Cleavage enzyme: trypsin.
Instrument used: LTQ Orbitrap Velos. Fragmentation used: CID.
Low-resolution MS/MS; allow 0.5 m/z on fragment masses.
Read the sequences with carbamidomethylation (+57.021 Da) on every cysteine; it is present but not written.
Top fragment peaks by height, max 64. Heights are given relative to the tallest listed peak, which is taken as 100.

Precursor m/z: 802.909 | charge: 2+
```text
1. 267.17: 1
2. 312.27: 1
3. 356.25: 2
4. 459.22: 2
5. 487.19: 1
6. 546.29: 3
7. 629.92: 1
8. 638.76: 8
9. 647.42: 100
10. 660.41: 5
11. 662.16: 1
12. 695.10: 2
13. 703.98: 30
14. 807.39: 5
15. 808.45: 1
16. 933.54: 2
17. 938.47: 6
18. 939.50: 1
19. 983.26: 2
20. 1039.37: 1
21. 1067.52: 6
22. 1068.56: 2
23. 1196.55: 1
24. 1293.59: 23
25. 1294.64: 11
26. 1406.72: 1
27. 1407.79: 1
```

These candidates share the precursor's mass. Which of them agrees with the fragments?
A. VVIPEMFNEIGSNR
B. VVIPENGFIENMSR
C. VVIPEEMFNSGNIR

VVIPEEMFNSGNIR, listed as C. Matching the b and y ions to the spectrum gives 8 for A, 7 for B and 12 for C.

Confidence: near certain
Labelled peaks: 312.27: b3, 546.29: y5, 647.42: y11++, 660.41: y6, 703.98: y12++, 807.39: y7, 808.45: y7 isotope, 938.47: y8, 939.50: y8 isotope, 1067.52: y9, 1068.56: y9 isotope, 1293.59: y11, 1294.64: y11 isotope